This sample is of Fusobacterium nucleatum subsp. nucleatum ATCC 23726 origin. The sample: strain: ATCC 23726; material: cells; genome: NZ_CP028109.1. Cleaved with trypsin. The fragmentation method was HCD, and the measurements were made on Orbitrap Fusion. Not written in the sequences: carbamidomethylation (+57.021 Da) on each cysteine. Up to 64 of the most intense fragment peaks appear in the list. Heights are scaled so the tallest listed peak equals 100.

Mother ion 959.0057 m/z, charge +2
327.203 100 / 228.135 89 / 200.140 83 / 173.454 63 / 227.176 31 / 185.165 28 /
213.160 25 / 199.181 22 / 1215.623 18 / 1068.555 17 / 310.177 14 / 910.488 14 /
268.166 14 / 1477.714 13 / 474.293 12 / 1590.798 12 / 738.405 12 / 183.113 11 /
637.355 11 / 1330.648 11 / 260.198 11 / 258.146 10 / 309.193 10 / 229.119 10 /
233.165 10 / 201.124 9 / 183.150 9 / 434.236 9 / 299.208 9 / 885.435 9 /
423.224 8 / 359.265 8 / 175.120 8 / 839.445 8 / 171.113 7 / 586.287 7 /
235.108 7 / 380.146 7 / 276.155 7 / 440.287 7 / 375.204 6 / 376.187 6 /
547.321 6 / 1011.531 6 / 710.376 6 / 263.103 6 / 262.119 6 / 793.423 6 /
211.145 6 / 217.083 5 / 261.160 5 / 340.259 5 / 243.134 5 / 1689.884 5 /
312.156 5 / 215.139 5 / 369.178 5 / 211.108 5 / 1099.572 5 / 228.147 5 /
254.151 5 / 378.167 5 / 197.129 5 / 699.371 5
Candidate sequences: {"NLVIFDFGTATTYDVLK": 0.99}
Modifications: none
Calculated monoisotopic mass: 1915.9931 Da
Precursor mass error: +1.9 ppm
Explained intensity: 64%
Cleavages seen: 14 of 16
Protein's organism: Fusobacterium nucleatum
Neutral mass: 1915.997 Da
Residues the ladder does not order: N1-L2, L16-K17
Identified fragments:
ion	m/z
int(LV-CO)	185.165
a2	200.140
b2-NH3	211.108
int(LV)	213.160
b2	228.135
int(IF-CO)	233.165
int(FD-CO)	235.108
y2	260.198
int(IF)	261.160
int(FD)	263.103
a3	299.208
b3-H2O	309.193
b3-NH3	310.177
b3	327.203
y3	359.265
int(IFD)	376.187
int(YDV)	378.167
int(TYD)	380.146
b4	440.287
y4	474.293
y5	637.355
y6	738.405
y7	839.445
y8	910.488
y9	1011.531
y10	1068.555
y11	1215.623
y12	1330.648
y13	1477.714
y14	1590.798
y15	1689.884